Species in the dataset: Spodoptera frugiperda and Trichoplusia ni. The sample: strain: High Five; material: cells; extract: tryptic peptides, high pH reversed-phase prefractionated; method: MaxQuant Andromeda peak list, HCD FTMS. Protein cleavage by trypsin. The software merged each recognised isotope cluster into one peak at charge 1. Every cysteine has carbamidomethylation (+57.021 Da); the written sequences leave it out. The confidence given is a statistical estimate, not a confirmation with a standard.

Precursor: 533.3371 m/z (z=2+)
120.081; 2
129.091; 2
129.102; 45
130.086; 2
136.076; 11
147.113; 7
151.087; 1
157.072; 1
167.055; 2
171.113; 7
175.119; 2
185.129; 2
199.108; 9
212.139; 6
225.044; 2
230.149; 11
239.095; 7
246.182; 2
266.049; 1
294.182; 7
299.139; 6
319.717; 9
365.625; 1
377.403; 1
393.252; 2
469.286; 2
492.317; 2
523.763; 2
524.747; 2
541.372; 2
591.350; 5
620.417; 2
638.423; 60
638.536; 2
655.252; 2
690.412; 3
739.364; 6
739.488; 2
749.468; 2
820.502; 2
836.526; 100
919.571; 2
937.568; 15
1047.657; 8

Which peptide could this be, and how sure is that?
{"KTPTPPVVVK": "99%"}

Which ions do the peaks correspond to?
129.102 y1-H2O; 130.086 y1-NH3; 147.113 y1; 171.113 int. TP-CO; 199.108 int. TP; 212.139 b2-H2O; 230.149 b2; 246.182 y2; 294.182 int. PPV; 319.717 y6++; 393.252 int. PPVV; 469.286 y9++; 492.317 int. PPVVV; 541.372 y5; 591.350 int. PTPPVV; 638.423 y6; 820.502 b8; 836.526 y8; 919.571 b9; 937.568 y9

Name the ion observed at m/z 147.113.
For m/z 147.113, the assignment is y1: the last residue (K), charge 1+.

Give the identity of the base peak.
Assignment for m/z 836.526: y8, i.e. the last 8 residues (PTPPVVVK), charge 1+.